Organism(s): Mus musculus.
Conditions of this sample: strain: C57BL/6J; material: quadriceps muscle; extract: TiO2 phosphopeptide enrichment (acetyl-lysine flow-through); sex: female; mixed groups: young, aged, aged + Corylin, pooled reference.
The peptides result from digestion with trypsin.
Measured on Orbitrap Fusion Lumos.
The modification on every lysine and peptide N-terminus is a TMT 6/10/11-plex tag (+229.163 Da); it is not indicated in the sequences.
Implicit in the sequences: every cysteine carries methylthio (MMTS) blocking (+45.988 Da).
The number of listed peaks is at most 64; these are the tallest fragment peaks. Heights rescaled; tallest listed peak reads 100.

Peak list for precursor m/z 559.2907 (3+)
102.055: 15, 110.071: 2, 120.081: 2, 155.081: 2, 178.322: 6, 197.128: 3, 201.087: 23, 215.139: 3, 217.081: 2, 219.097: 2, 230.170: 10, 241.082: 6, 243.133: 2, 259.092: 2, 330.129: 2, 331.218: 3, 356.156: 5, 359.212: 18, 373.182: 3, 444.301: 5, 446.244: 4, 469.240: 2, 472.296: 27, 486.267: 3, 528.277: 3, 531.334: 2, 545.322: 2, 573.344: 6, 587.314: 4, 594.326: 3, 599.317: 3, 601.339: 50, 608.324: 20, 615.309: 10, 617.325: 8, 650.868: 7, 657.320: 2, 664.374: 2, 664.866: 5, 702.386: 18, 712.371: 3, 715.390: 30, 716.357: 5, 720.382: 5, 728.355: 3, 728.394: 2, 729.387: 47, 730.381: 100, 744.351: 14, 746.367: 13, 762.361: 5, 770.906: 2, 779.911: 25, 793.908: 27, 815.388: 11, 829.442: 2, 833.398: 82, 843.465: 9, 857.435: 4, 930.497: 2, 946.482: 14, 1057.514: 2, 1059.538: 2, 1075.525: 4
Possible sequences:
1. ELEELSERLEEA (uncertain, 50%)
2. ELEEISERLEEA (uncertain, 50%)
Mass alone cannot separate the I and L versions.
Peak identities, taking the likeliest candidate: 219.097: y2 +EA | 617.325: y5 +RLE | 746.367: y6 +E | 833.398: y7 +S | 946.482: y8 +L | 1075.525: y9 +E | 359.212: b1 +E | 472.296: b2 +L | 601.339: b3 +E | 730.381: b4 +E | 843.465: b5 +L | 930.497: b6 +S | 1059.538: b7 +E | 608.324: b8^2 +R | 664.866: b9^2 +L | 729.387: b10^2 +E | 793.908: b11^2 +E | 201.087: y2-18 | 330.129: y3-18 | 599.317: y5-18 | 728.355: y6-18 | 815.388: y7-18 | 1057.514: y9-18 | 712.371: b4-18 | 720.382: b10-18^2 | 331.218: a1 | 444.301: a2 | 573.344: a3 | 702.386: a4 | 215.139: int(LE-28) | 217.081: int(SE) | 241.082: int(EE-18) | 243.133: int(LE) | 259.092: int(EE) | 373.182: int(SER) | 486.267: int(LSER) | 528.277: int(ERLE) | 102.055: imm. E | 230.170: cleaved tag